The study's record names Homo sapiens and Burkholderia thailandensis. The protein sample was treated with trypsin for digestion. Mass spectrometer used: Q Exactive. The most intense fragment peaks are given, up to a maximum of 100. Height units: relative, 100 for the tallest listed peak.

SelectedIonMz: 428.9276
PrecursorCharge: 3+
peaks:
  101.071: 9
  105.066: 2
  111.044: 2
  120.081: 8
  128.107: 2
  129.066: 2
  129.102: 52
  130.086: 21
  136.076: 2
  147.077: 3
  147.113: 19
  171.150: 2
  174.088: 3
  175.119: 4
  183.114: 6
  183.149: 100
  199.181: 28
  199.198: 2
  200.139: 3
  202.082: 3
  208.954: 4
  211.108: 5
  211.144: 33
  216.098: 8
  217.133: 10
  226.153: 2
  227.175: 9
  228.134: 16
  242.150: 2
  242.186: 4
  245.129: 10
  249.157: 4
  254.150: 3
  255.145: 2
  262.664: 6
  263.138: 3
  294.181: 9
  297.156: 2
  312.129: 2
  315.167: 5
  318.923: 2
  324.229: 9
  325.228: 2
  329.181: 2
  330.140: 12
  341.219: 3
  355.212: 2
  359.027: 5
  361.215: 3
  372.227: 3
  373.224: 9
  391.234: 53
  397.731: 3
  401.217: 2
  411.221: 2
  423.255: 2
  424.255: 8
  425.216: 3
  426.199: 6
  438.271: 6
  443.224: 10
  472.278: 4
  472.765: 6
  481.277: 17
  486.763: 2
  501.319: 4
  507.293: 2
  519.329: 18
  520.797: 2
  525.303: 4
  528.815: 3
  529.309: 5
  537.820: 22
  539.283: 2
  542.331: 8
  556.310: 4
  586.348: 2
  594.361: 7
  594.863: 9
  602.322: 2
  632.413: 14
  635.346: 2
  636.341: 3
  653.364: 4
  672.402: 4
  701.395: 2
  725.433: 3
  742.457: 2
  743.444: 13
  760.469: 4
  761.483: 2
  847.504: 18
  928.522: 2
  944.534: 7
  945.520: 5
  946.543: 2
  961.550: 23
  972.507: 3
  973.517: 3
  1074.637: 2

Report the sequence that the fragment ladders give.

In neutral form, the 3+ precursor at m/z 428.9276 has a mass of 1283.761 Da.

y series, read from the C-terminus, starting from water plus a proton (19.018):
y1 147.113: +128.095 = K
y2 294.181: +147.068 = F
y3 391.234: +97.053 = P
y4 519.329: +128.095 = K
y5 632.413: +113.084 = L/I
y6 760.469: +128.056 = Q
y7 847.504: +87.035 = S
y8 961.550: +114.046 = N
y9 1074.637: +113.087 = L/I
Last y ion to MH+: 210.13 = perhaps L/I + P (order unknown)

The b series goes from the N-terminus, and its starting value is a proton (1.007):
b2 211.144: +210.137 = perhaps L/I + P (order unknown)
b3 324.229: +113.085 = L/I
b4 438.271: +114.042 = N
b5 525.303: +87.032 = S
b6 653.364: +128.061 = Q

Together the steps give [gap 210.137]LNSQLKPFK, with each open stretch written as its mass. L stands for leucine or isoleucine, which have the same mass.

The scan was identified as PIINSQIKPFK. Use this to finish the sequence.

PI accounts for the 210.137 gap (calc. 210.137).
Calculated mass 1283.760 Da; observed 1283.761 Da.

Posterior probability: 0.99
Ions assigned: 183.149 = a2, 391.234 = y3, 129.102 = y1-H2O, 211.144 = b2, 199.181 = int. II-CO, 961.550 = y8, 537.820 = y9++, 130.086 = y1-NH3, 147.113 = y1, 519.329 = y4, 847.504 = y7, 481.277 = y8++, 228.134 = int. IN, 632.413 = y5, 743.444 = y6-NH3, 330.140 = int. NSQ, 443.224 = int. INSQ, 245.129 = int. PF, 217.133 = int. PF-CO, 227.175 = int. II, 324.229 = b3, 101.071 = immonium Q, 594.863 = y10++ isotope, 294.181 = y2, 373.224 = y3-H2O, 424.255 = y7++, 120.081 = immonium F, 216.098 = int. SQ, 594.361 = y10++, 438.271 = b4, 472.765 = y8-NH3++, 315.167 = int. INS, 529.309 = y9-NH3++, 242.186 = int. IK, 525.303 = b5, 501.319 = y4-H2O, 653.364 = b6, 760.469 = y6, 341.219 = int. IIN, 200.139 = int. IN-CO, 174.088 = int. NS-CO, 636.341 = b6-NH3, 372.227 = y6-NH3++, 528.815 = y9-H2O++, 202.082 = int. NS, 507.293 = b5-H2O, 312.129 = int. NSQ-H2O, 297.156 = int. INS-H2O, 329.181 = int. SQI, 635.346 = b6-H2O, 1074.637 = y9, 423.255 = parent-NH3+++, 226.153 = int. KP, 242.150 = int. QI